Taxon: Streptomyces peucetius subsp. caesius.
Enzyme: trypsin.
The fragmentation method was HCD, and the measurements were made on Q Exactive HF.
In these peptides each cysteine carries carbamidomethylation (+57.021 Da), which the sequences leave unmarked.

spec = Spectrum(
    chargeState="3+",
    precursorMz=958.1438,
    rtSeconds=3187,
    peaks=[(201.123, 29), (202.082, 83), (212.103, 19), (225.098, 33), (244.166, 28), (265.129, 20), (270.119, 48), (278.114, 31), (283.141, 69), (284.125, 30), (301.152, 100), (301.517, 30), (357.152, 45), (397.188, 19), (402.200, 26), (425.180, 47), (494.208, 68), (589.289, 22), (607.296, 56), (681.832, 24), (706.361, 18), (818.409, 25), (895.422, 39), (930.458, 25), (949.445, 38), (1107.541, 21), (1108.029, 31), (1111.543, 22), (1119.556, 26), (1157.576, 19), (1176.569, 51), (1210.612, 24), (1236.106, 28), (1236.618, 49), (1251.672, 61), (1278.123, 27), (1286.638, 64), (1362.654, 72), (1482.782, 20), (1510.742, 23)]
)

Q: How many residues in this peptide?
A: The peptide has 27 residues.

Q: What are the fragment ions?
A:
201.123	internal VT
202.082	b2+
212.103	internal PN
225.098	internal HS
270.119	y2+
283.141	b3-H2O+
284.125	b3-NH3+
301.152	b3+
357.152	y3+
402.200	b4+
494.208	y4+
589.289	y5-H2O+
607.296	y5+
681.832	y12++
706.361	y6+
949.445	y8+
1107.541	y20++
1119.556	y10+
1176.569	y11+
1236.106	y23++
1278.123	y24-NH3++
1286.638	y24++
1362.654	y12+
1510.742	b15+

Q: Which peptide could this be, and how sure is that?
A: NSVTGTVEARPNNAVWGGLNEVLHSHN (99%)

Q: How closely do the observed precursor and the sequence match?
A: Error in ppm: +2.9 (calculated m/z 958.1410).